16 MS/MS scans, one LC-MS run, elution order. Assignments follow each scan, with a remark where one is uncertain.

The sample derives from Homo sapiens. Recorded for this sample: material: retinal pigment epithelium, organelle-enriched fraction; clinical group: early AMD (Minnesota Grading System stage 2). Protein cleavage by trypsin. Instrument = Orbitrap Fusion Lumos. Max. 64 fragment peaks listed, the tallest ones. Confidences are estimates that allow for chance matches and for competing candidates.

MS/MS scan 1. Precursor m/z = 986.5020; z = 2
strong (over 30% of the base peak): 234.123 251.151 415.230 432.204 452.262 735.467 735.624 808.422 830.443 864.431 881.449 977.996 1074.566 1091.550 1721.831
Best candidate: LHSTSQNINLGPSGNPHAK (confidence 0.60)
Neutral mass: 1970.989 Da
Peak assignments: 864.431 = y9, 1091.550 = y11, 452.262 = y4, 251.151 = b2, 881.449 = b8, 1721.831 = y17, 977.996 = precursor-17^2

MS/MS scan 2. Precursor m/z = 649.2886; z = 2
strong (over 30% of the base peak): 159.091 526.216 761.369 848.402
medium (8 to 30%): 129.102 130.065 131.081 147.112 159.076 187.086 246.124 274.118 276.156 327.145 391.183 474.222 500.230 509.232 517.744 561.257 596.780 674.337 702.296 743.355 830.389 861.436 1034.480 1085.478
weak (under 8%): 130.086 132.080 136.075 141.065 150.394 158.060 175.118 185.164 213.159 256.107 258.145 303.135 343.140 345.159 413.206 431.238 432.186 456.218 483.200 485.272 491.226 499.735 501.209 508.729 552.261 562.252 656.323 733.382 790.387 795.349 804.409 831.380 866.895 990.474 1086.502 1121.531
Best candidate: WSSM(ox)GQETVEK (confidence 0.85)
PTMs: oxidation on M4; Formula: C54H84N14O21S; Explained intensity: 28%; Cleavages seen: 5 of 10; Source protein: COMM domain-containing protein 10 (COMMD10, Q9Y6G5); Protein positions: 113-123; Neutral mass: 1296.563 Da; Order not fixed by the main ion series: W1-S2, S3-M4, Q6-V9
Peak assignments: 159.091 = immonium W, 274.118 = b2, 129.102 = y1-18, 147.112 = y1, 246.124 = a2, 276.156 = y2, 258.145 = y2-18, 733.382 = y6, 256.107 = b2-18, 343.140 = b3-18, 501.209 = b5-64, 790.387 = y7, 130.086 = y1-17

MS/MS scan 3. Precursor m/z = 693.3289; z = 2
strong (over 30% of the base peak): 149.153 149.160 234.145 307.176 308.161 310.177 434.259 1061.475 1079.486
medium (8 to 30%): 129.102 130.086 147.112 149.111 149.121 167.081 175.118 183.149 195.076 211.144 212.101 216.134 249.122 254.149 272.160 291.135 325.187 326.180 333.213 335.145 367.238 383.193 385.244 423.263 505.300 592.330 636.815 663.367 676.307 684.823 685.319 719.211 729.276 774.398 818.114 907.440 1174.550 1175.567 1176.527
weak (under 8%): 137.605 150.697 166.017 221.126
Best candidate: NPLGD(-h2o)DEASATVSK (confidence 0.80)
Neutral mass: 1384.643 Da
Peak assignments: 307.176 = b3-18, 1061.475 = y11, 234.145 = y2, 308.161 = b3-17, 434.259 = y4, 592.330 = y6, 663.367 = y7, 147.112 = y1, 333.213 = y3, 183.149 = int(PL-28), 129.102 = y1-18, 685.319 = precursor-17^2 isotope, 684.823 = precursor-17^2, 254.149 = int(ATV-18), 774.398 = y8-18, 272.160 = int(ATV), 1174.550 = y12, 505.300 = y5, 195.076 = b2-17, 212.101 = b2, 211.144 = int(PL), 907.440 = y9, 130.086 = y1-17, 216.134 = y2-18, 325.187 = b3

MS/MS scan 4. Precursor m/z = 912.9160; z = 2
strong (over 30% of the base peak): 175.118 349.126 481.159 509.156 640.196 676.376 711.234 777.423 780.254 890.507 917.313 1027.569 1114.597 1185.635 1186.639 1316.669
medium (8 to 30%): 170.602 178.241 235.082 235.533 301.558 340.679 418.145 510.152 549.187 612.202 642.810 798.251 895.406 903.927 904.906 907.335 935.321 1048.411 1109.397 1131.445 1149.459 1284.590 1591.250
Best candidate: HN(-nh3)NC(cam)MASHLTPAVYAR (confidence 0.60); else HNN(-nh3)C(cam)MASHLTPAVYAR (confidence 0.10)
Localization is not certain.
Neutral mass: 1823.817 Da
Peak assignments, assuming the first: 676.376 = y6, 1114.597 = y10, 777.423 = y7, 509.156 = b4, 890.507 = y8, 1027.569 = y9, 640.196 = b5, 711.234 = b6, 349.126 = b3, 175.118 = y1, 1186.639 = y11 isotope, 481.159 = a4, 780.254 = b7-18, 1185.635 = y11, 1316.669 = y12, 917.313 = b8-18, 1149.459 = b10, 612.202 = a5, 1131.445 = b10-18, 935.321 = b8, 1048.411 = b9, 235.082 = b2

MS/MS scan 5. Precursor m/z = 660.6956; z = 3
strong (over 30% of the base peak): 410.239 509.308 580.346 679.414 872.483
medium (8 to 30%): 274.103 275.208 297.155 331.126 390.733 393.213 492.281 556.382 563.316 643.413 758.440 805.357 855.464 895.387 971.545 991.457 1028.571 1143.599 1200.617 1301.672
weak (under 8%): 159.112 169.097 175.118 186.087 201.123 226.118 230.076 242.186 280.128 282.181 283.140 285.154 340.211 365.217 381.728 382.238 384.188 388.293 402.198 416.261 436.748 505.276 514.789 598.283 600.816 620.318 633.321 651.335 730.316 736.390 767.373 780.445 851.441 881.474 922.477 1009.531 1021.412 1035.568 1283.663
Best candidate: APGALLAAAGLADAATEIVER (confidence 0.35)
Neutral mass: 1979.065 Da
Peak assignments: 410.239 = b5, 297.155 = b4, 175.118 = y1, 226.118 = b3, 169.097 = b2

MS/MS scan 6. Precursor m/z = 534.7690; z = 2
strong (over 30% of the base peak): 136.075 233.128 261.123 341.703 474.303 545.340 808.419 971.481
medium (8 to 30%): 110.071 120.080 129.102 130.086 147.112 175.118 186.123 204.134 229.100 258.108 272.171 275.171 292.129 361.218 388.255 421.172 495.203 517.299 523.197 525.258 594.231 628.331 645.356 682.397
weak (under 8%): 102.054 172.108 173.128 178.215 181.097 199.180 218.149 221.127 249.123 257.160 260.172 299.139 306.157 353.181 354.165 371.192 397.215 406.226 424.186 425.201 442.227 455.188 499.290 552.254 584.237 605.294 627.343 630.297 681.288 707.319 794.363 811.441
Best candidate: PYYQELAGK (confidence 0.99)
PTMs: none; Formula: C50H73N11O15; Explained intensity: 58%; Cleavages seen: 8 of 8; Source protein: Interphotoreceptor matrix proteoglycan 1 (IMPG1, Q17R60); Protein positions: 257-265; Neutral mass: 1067.523 Da; Order not fixed by the main ion series: none
Peak assignments: 233.128 = a2, 808.419 = y7, 136.075 = immonium Y, 971.481 = y8, 261.123 = b2, 275.171 = y3, 204.134 = y2, 129.102 = y1-18, 388.255 = y4, 292.129 = int(YQ), 421.172 = int(YQE), 517.299 = y5, 645.356 = y6, 147.112 = y1, 258.108 = int(QE), 130.086 = y1-17, 628.331 = y6-17, 186.123 = y2-18, 371.192 = int(QEL), 102.054 = immonium E, 584.237 = int(YYQE), 681.288 = b5, 424.186 = b3, 627.343 = y6-18, 442.227 = int(QELA), 353.181 = int(QEL-18), 257.160 = y3-18, 499.290 = y5-18

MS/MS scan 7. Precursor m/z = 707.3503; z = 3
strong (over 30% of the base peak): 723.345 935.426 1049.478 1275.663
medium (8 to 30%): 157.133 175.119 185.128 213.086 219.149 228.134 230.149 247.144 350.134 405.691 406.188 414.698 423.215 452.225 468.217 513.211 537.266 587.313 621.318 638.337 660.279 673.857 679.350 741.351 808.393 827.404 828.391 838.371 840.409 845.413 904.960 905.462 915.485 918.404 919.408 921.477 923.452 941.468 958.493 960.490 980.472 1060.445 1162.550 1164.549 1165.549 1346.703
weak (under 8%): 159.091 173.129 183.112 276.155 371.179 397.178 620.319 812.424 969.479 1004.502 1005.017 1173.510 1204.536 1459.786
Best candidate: TKENR(cit)QSIINPDWNFEK (confidence 0.95)
PTMs: citrullination on R5; Formula: C93H142N26O31; Explained intensity: 50%; Cleavages seen: 9 of 16; Source protein: Vesicle-fusing ATPase (NSF, P46459); Protein positions: 201-217; Neutral mass: 2119.029 Da; Order not fixed by the main ion series: T1-K2, E3-S7, N14-F15, E16-K17
Peak assignments: 935.426 = y7, 1049.478 = y8, 723.345 = y5, 958.493 = b8, 468.217 = y7^2, 838.371 = y6, 741.351 = b6-17, 941.468 = b8-17, 537.266 = y4, 828.391 = b7-17, 1162.550 = y9, 845.413 = b7, 228.134 = int(IN), 513.211 = int(NPDW), 660.279 = int(PDWNF), 827.404 = b7-18, 213.086 = int(PD), 414.698 = b7-17^2, 840.409 = b14-18^2, 919.408 = y7-17 isotope, 918.404 = y7-17, 230.149 = b2, 276.155 = y2, 159.091 = immonium W, 371.179 = b6-17^2

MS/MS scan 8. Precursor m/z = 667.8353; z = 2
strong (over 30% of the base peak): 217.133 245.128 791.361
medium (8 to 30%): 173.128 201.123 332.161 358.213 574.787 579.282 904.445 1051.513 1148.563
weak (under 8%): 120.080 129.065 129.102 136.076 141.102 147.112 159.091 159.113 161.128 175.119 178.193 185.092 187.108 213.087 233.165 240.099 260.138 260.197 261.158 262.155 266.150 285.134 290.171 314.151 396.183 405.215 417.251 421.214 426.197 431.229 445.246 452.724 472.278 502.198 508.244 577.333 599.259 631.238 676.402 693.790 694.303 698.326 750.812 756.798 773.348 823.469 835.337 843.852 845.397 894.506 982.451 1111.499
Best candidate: VSPFLPDASME(me)K (confidence 0.90)
PTMs: methylation on E11; Formula: C60H95N13O19S; Explained intensity: 71%; Cleavages seen: 10 of 11; Source protein: Interphotoreceptor matrix proteoglycan 2 (IMPG2, Q9BZV3); Protein positions: 582-593; Neutral mass: 1333.656 Da; Order not fixed by the main ion series: V1-S2
Peak assignments: 791.361 = y7, 245.128 = int(PF), 217.133 = int(PF-28), 904.445 = y8, 1051.513 = y9, 358.213 = int(PFL), 579.282 = y5, 574.787 = y10^2, 1148.563 = y10, 332.161 = int(SPF), 120.080 = immonium F, 159.113 = a2, 129.102 = y1-18, 187.108 = b2, 694.303 = y6, 508.244 = y4, 445.246 = int(SPFL), 421.214 = y3, 431.229 = b4, 396.183 = y7^2, 213.087 = int(PD), 290.171 = y2, 773.348 = y7-18, 233.165 = int(FL-28), 147.112 = y1, 261.158 = int(FL), 502.198 = int(PDASM), 452.724 = y8^2, 266.150 = b3-18, 185.092 = int(SP), 314.151 = int(SPF-18)

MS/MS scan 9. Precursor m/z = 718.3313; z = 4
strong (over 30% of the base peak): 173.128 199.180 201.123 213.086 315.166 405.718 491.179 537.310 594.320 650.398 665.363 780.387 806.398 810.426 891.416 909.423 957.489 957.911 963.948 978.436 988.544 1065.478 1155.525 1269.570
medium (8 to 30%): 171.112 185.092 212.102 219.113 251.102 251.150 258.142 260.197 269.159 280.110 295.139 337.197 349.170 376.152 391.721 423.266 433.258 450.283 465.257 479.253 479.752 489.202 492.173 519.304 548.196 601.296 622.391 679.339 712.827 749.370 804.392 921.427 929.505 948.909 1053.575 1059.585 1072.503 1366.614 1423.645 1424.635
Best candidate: KAHLSIC(cam)FPDYDGPNT(-h2o)YEDAGNYIK (confidence 0.70); else KAHLSIC(cam)FPD(-h2o)YDGPNTYEDAGNYIK (confidence 0.10); else KAHLSIC(cam)FPDYD(-h2o)GPNTYEDAGNYIK (confidence 0.10)
Localization is not certain.
Source protein: Guanine nucleotide-binding protein G(t) subunit alpha-1 (GNAT1, P11488); Protein positions: 276-300; Neutral mass: 2869.296 Da
Peak assignments, assuming the first: 810.426 = b7, 957.489 = b8, 213.086 = int(PD), 665.363 = y6, 909.423 = y8, 491.179 = int(PDYD), 780.387 = y7, 405.718 = b7^2, 537.310 = b5, 594.320 = y5, 650.398 = b6, 891.416 = y8-18, 173.128 = int(LS-28), 1155.525 = y10, 1269.570 = y11, 201.123 = int(LS), 1366.614 = y12, 376.152 = int(PDY), 1423.645 = y13, 948.909 = y17-17^2, 450.283 = b4, 479.752 = b8^2 isotope, 185.092 = int(PD-28), 423.266 = y3, 337.197 = b3, 1072.503 = y9, 479.253 = b8^2, 929.505 = a8, 548.196 = int(PDYDG), 519.304 = b5-18, 260.197 = y2, 251.150 = int(HL), 433.258 = b4-17, 212.102 = int(PN), 269.159 = b5^2, 295.139 = int(PNT(-h2o))

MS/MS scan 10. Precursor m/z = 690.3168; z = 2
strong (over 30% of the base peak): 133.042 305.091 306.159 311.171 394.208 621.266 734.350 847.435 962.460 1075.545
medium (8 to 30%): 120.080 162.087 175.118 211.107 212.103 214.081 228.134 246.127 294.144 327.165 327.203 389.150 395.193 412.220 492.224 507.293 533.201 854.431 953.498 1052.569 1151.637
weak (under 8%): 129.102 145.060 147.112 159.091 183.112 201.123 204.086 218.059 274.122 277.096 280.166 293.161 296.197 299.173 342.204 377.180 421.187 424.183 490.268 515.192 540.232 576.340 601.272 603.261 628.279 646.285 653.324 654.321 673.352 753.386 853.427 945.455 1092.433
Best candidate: SGC(cam)LDLLEADMR (confidence 0.99)
PTMs: carbamidomethylation on C3; Formula: C55H94N16O21S2; Explained intensity: 60%; Cleavages seen: 10 of 11; Source protein: Regulator of G-protein signaling 9-binding protein (RGS9BP, Q6ZS82); Protein positions: 83-94; Neutral mass: 1378.619 Da; Order not fixed by the main ion series: S1-G2
Peak assignments: 962.460 = y8, 306.159 = y2, 734.350 = y6, 305.091 = b3, 847.435 = y7, 1075.545 = y9, 133.042 = immonium C(cam), 621.266 = y5, 492.224 = y4, 389.150 = int(C(cam)LD), 533.201 = b5, 175.118 = y1, 246.127 = int(C(cam)L-28), 515.192 = b5-18, 277.096 = a3, 421.187 = y3, 274.122 = int(C(cam)L), 218.059 = int(GC(cam)), 145.060 = b2, 646.285 = b6, 628.279 = b6-18, 342.204 = int(LDL), 603.261 = y5-18

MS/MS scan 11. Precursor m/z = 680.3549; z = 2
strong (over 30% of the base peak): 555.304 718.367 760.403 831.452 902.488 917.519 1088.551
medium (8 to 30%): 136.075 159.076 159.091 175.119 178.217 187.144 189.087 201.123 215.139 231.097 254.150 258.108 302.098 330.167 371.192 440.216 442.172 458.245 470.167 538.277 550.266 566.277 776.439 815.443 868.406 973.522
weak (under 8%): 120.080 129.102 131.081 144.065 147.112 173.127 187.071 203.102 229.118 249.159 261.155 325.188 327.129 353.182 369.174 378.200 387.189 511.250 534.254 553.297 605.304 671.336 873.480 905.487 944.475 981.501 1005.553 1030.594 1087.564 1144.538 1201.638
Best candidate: ASLN(deam)AALYPPWR (confidence 0.99)
PTMs: deamidation on N4; Formula: C64H94N16O17; Explained intensity: 58%; Cleavages seen: 9 of 11; Source protein: Rod outer segment membrane protein 1 (ROM1, Q03395); Protein positions: 86-97; Neutral mass: 1358.695 Da; Order not fixed by the main ion series: A1-S2, P10-W11
Peak assignments: 555.304 = y4, 902.488 = y7, 1088.551 = y9, 718.367 = y5, 831.452 = y6, 973.522 = y8, 538.277 = y4-17, 254.150 = b3-18, 159.076 = b2, 136.075 = immonium Y, 258.108 = int(N(deam)AA), 440.216 = b5-18, 175.119 = y1, 371.192 = int(LN(deam)AA), 458.245 = y3, 201.123 = int(SL), 159.091 = immonium W, 229.118 = int(LN(deam)), 173.127 = int(SL-28), 981.501 = b10-18, 187.071 = int(N(deam)A), 511.250 = b6-18, 1201.638 = y10, 369.174 = b4-18, 387.189 = b4, 131.081 = a2

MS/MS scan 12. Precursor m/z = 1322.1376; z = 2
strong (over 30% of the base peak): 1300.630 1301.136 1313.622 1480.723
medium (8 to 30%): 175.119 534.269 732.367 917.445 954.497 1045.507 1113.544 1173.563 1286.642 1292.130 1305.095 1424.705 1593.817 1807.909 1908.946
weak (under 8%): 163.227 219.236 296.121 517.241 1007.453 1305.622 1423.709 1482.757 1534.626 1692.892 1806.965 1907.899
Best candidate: GVFDC(cam)RTN(deam)VLGHLQQGGAPTPFDR (confidence 0.90)
PTMs: carbamidomethylation on C5 and deamidation on N8; Formula: C114H175N35O36S; Explained intensity: 54%; Cleavages seen: 13 of 23; Source protein: ATP-dependent 6-phosphofructokinase, liver type (PFKL, P17858); Protein positions: 649-672; Neutral mass: 2642.261 Da; Order not fixed by the main ion series: G1-R6, G16-A18, P19-T20, P21-D23
Peak assignments: 1480.723 = y14, 1313.622 = precursor-17^2, 1593.817 = y15, 175.119 = y1, 732.367 = y6, 1173.563 = y11, 1286.642 = y12, 917.445 = y9, 534.269 = y4, 1045.507 = y10, 1807.909 = y17, 1424.705 = y13 isotope, 1908.946 = y18, 1692.892 = y16, 517.241 = y4-17, 1423.709 = y13

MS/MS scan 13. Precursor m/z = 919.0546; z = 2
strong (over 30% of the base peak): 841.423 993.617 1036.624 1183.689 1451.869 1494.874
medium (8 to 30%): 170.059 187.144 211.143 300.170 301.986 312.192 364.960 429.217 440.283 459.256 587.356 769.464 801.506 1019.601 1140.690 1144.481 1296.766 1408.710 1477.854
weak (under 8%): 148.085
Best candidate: TLKPTLFPAVPR(cit)LLNR (confidence 0.75); else TLKPTLFPAVPRLLNR(cit) (confidence 0.05)
Localization is not certain.
Neutral mass: 1836.095 Da
Peak assignments, assuming the first: 1036.624 = y9, 1494.874 = y13, 1183.689 = y10, 769.464 = y6, 1019.601 = y9-17, 312.192 = int(PTL), 1477.854 = y13-17, 459.256 = int(PTLF), 1296.766 = y11, 187.144 = a2, 440.283 = b4

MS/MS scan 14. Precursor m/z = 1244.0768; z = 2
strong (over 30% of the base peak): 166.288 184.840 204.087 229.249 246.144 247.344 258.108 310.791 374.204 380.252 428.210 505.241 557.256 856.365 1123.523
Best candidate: IGEQEPDSPGIC(cam)DVQ(deam)TRVMGAGGL (confidence 0.75); else IGEQEPDSPGIC(cam)DVQTRVMGAGGL with an M+1 precursor (confidence 0.10)
The extra dalton could be deamidation or an isotope peak.
Source protein: Isoform GARP2 of Cyclic nucleotide-gated channel beta-1 (CNGB1, Q14028-3); Protein positions: 276-299; Neutral mass: 2486.139 Da
Peak assignments, assuming the first: 557.256 = b5, 505.241 = y6, 374.204 = y5, 856.365 = b8, 246.144 = y3, 1123.523 = b11, 258.108 = int(EQ), 428.210 = b4

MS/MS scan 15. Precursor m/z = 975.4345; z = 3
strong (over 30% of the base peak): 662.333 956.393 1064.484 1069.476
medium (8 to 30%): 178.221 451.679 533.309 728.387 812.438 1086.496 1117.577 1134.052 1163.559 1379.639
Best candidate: KYEFGESDLRSAC(cam)DTVDTWLDDTAK with an M+2 precursor (confidence 0.90)
PTMs: carbamidomethylation on C13; Formula: C125H188N32O47S; Explained intensity: 59%; Cleavages seen: 6 of 24; Source protein: Cytoplasmic dynein 1 heavy chain 1 (DYNC1H1, Q14204); Protein positions: 4204-4228; Neutral mass: 2923.282 Da (M+2 peak); Order not fixed by the main ion series: K1-D8, R10-C13, D14-T15, D17-W19, L20-K25
Peak assignments: 1064.484 = y9, 956.393 = b8, 662.333 = y6, 1069.476 = b9, 1379.639 = y12, 1163.559 = y10

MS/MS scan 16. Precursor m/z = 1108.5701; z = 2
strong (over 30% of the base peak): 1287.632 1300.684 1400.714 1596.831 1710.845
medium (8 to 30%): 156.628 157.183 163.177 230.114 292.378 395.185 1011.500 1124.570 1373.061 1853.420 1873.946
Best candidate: SAAIYNPVIYIMM(cam)NKQFR (confidence 0.15); else SAAIYNPVIYIMMNK(cam)QFR (confidence 0.15); else SAAIYNPVIYIM(cam)MNKQFR (confidence 0.10)
Localization is not certain.
Neutral mass: 2215.126 Da
Peak assignments, assuming the first: 1596.831 = y12, 1287.632 = y9, 1400.714 = y10, 230.114 = b3, 1873.946 = y14, 1124.570 = y8